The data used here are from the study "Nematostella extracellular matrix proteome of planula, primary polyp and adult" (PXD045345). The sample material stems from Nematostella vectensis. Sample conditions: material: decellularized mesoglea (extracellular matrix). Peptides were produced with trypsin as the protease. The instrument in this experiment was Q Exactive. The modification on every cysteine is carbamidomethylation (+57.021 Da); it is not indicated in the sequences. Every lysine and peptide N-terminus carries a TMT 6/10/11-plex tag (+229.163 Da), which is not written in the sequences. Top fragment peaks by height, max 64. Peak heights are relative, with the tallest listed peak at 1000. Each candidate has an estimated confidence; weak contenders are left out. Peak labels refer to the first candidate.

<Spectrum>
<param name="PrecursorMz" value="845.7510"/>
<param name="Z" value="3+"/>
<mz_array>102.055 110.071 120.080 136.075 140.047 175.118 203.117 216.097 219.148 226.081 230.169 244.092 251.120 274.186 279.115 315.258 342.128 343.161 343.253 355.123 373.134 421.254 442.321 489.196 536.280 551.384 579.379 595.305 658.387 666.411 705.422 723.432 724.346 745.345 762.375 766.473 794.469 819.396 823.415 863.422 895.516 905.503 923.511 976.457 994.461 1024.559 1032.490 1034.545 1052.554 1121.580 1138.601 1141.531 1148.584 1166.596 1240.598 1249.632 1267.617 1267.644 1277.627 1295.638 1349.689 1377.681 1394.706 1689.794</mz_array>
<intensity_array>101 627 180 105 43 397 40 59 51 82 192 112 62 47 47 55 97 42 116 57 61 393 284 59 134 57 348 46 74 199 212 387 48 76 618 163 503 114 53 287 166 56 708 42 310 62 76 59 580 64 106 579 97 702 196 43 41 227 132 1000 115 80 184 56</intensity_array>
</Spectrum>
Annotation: immonium E (102.055), immonium H (110.071), immonium F (120.080), y1 (175.118), SGA internal (216.097), EN-H2O internal (226.081), cleaved tag (230.169), EN internal (244.092), FM-CO internal (251.120), y2 (274.186), FM internal (279.115), a1 (315.258), PED internal (342.128), NEV internal (343.161), b1 (343.253), EEN-H2O internal (355.123), EEN internal (373.134), y3 (421.254), b2 (442.321), PEDF internal (489.196), y4 (536.280), a3 (551.384), b3 (579.379), b4 (666.411), b5-H2O (705.422), b5 (723.432), y6-NH3 (745.345), y6 (762.375), a6 (766.473), b6 (794.469), y7 (863.422), a7 (895.516), b7-H2O (905.503), b7 (923.511), y8-H2O (976.457), y8 (994.461), a8 (1024.559), b8-H2O (1034.545), b8 (1052.554), a9 (1138.601), y9 (1141.531), b9-H2O (1148.584), b9 (1166.596), y10 (1240.598), a10 (1267.644), b10-H2O (1277.627), b10 (1295.638), b11-NH3 (1377.681), b11 (1394.706)
What it could be:
  IVHSGAEENEVFMTPEDFVR (confidence 0.99)
Theoretical neutral mass: 2534.2314 Da
Precursor mass error: -0.1 ppm
From protein: EF-hand domain-containing protein (NEMVEDRAFT_v1g89117, A7RPR4)
Taxon: Nematostella vectensis
Measured neutral mass: 2534.231 Da